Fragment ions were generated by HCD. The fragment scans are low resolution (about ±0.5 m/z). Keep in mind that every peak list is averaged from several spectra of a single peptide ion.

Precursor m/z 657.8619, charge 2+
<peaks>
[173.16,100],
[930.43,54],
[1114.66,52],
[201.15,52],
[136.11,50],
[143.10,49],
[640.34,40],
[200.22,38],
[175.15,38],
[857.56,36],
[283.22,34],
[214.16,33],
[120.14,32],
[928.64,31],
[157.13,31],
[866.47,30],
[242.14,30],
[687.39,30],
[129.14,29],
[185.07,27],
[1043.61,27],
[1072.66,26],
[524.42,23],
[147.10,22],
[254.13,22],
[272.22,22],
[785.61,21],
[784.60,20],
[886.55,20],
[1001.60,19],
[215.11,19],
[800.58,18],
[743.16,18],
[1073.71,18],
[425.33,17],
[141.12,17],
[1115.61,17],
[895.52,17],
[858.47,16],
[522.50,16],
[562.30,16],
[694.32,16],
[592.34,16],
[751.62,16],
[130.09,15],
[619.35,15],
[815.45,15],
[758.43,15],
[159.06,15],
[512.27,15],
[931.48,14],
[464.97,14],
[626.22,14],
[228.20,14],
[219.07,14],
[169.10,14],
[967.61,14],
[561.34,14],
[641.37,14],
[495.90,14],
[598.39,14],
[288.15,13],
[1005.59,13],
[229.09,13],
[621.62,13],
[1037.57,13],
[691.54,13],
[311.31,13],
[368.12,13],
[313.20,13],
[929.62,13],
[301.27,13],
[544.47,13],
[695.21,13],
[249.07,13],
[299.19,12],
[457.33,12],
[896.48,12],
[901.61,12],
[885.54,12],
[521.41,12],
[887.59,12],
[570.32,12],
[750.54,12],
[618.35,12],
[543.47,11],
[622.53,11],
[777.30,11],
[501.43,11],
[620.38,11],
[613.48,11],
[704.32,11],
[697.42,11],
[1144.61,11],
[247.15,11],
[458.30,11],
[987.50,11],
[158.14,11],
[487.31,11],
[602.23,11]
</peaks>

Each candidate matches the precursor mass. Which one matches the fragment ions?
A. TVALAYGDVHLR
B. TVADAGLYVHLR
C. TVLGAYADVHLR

B, which is TVADAGLYVHLR. Looking at matched b and y ions, we get 12 for A, 16 for B and 9 for C.

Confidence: very high, 99%
Assigned peaks: 136.11 -> imm. Y | 157.13 -> y1-H2O | 173.16 -> a2 | 175.15 -> y1 | 201.15 -> b2 | 254.13 -> b3-H2O | 272.22 -> b3 | 288.15 -> y2 | 425.33 -> y3 | 458.30 -> b5 | 464.97 -> y8(2+) | 522.50 -> y9(2+) | 524.42 -> y4 | 687.39 -> y5 | 800.58 -> y6 | 857.56 -> y7 | 858.47 -> y7+i | 928.64 -> y8 | 929.62 -> y8+i | 1043.61 -> y9 | 1114.66 -> y10 | 1115.61 -> y10+i